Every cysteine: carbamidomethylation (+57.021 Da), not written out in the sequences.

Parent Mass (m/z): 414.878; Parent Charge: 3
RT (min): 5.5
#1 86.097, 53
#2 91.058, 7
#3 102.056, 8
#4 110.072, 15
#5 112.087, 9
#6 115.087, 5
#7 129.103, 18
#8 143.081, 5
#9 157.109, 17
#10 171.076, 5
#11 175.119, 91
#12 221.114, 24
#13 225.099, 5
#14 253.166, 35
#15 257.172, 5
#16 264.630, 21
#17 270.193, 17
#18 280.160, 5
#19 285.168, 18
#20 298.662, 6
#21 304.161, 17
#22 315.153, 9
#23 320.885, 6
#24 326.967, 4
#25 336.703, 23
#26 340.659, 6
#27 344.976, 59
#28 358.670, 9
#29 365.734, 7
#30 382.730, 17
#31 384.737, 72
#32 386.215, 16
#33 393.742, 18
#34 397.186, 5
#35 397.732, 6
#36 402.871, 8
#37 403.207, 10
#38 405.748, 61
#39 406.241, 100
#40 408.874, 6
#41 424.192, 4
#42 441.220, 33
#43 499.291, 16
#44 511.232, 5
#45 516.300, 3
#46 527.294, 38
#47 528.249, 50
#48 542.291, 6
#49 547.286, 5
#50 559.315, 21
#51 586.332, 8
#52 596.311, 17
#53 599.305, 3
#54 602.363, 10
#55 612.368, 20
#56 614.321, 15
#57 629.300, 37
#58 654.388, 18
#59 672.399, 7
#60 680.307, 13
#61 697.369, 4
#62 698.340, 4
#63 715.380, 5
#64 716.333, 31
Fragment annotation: 175.12 -> y1 +R, 304.16 -> y2 +E, 441.22 -> y3 +H, 221.11 -> y3++, 528.25 -> y4 +S, 264.63 -> y4++, 629.30 -> y5 +T, 315.15 -> y5++, 716.33 -> y6 +S, 358.67 -> y6++, 285.17 -> b3 +RGA, 527.29 -> b5 +EL, 614.32 -> b6 +S, 715.38 -> b7 +T, 157.11 -> y1-H2O, 424.19 -> y3-NH3, 397.19 -> b4-NH3, 596.31 -> b6-H2O, 298.66 -> b6-H2O++, 697.37 -> b7-H2O, 698.34 -> b7-NH3, 257.17 -> a3, 586.33 -> a6, 408.87 -> precursor-H2O+++, 225.10 -> internal-SH, 86.10 -> Imm-L/I, 102.06 -> Imm-E, 110.07 -> Imm-H, 112.09 -> Imm-R-NH3
Assignment: RGAELSTSHER, firm, 99%
Formula: C49H83N19O19
Matched intensity: 47%
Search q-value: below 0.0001
Source protein: ATP phosphoribosyltransferase (hisG, Q0RBH3)
Location: 188-198
Protein's organism: Frankia alni
Residues the ladder does not order: R1-A3, E4-L5

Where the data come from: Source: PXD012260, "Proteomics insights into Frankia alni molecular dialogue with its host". Source species: Frankia alni ACN14a. Digestion protease: trypsin. The instrument used was Q Exactive.